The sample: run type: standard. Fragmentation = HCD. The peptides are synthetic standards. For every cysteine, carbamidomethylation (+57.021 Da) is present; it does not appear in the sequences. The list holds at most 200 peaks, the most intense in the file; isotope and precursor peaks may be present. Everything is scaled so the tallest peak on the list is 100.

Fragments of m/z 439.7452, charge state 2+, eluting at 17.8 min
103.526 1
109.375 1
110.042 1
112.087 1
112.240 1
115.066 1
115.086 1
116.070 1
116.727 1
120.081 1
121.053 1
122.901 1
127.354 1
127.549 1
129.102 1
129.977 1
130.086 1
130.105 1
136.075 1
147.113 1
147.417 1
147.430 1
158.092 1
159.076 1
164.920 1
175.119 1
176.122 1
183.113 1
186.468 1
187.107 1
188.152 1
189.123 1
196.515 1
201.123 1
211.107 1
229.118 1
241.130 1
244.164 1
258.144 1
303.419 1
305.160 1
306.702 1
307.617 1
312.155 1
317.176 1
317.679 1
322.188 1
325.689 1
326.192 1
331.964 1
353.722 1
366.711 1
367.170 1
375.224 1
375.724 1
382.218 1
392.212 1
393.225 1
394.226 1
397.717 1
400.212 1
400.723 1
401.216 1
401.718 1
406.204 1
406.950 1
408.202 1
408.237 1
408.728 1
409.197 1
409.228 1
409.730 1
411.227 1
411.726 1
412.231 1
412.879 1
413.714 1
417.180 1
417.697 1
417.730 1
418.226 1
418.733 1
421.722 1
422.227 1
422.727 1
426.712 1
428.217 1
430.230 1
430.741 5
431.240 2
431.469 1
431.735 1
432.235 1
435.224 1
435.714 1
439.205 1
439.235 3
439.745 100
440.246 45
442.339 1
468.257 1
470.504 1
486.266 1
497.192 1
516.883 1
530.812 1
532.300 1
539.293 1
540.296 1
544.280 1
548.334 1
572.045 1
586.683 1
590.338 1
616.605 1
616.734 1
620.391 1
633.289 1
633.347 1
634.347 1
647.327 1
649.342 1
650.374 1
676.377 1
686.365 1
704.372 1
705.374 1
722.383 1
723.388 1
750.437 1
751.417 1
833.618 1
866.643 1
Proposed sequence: EVTRAFR
Confidence: 95%
Modifications: none; Formula: C38H63N13O11; Precursor mass error: -1.3 ppm; Bonds covered: 5 of 6
Fragment matches: y1+ 175.119 | y2+ 322.188 | y3+ 393.225 | y5+ 650.374 | y5++ 325.689 | y6++ 375.224 | b2+ 229.118 | b4+ 486.266 | b6+ 704.372 | y1-NH3+ 158.092 | y2-NH3+ 305.160 | y4-NH3+ 532.300 | y5-NH3+ 633.347 | y5-NH3++ 317.176 | y6-NH3++ 366.711 | b2-H2O+ 211.107 | b3-H2O+ 312.155 | b4-H2O+ 468.257 | b5-H2O+ 539.293 | b6-H2O+ 686.365 | a2+ 201.123 | a6+ 676.377 | precursor-H2O++ 430.741 | precursor++ 439.745 | immonium R-NH3 112.087 | immonium F 120.081 | y1+ iso1 176.122 | y5-NH3++ iso1 317.679 | y5++ iso1 326.192 | y6++ iso1 375.724 | y3+ iso1 394.226 | precursor-H2O++ iso1 431.240 | precursor++ iso1 440.246 | b5-H2O+ iso1 540.296 | y5-NH3+ iso1 634.347 | b6+ iso1 705.374